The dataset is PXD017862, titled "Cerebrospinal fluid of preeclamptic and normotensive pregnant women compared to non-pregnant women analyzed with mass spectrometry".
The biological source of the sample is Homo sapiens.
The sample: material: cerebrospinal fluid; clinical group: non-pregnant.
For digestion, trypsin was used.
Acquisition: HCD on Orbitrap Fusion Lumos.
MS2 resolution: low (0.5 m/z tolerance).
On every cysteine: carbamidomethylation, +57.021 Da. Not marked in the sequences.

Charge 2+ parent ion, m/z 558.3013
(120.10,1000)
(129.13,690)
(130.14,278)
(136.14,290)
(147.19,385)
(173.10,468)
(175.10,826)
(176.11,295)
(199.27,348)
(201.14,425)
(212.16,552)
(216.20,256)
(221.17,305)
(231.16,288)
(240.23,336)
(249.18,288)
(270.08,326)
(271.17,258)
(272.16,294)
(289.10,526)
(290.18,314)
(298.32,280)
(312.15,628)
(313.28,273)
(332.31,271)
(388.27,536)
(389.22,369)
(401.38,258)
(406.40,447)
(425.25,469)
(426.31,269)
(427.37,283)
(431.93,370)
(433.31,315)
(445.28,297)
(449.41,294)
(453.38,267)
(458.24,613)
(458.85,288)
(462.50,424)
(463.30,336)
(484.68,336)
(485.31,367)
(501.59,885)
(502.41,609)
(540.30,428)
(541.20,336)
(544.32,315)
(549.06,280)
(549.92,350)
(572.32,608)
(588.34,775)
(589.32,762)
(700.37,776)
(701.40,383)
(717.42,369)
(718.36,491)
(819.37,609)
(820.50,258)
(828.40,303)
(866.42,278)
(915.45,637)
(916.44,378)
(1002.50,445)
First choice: LSSQQFLHR - 99%
Mods: none
Chemical formula: C49H78N16O14
Precursor error: -0.3 ppm
Explained intensity: 33%
Bonds covered: 8 of 8
Source protein: Calsyntenin-3 (CLSTN3, Q9BQT9)
Position in protein: 814-822
Order not fixed by the main ion series: none
Fragment assignments: 120.10: immonium F; 173.10: a2; 175.10: y1; 201.14: b2; 312.15: y2; 425.25: y3; 449.41: y7-H2O^2+; 458.24: y7^2+; 544.32: b5; 549.06: precursor-H2O^2+; 572.32: y4; 700.37: y5; 701.40: y5 isotope; 828.40: y6; 915.45: y7; 916.44: y7 isotope; 1002.50: y8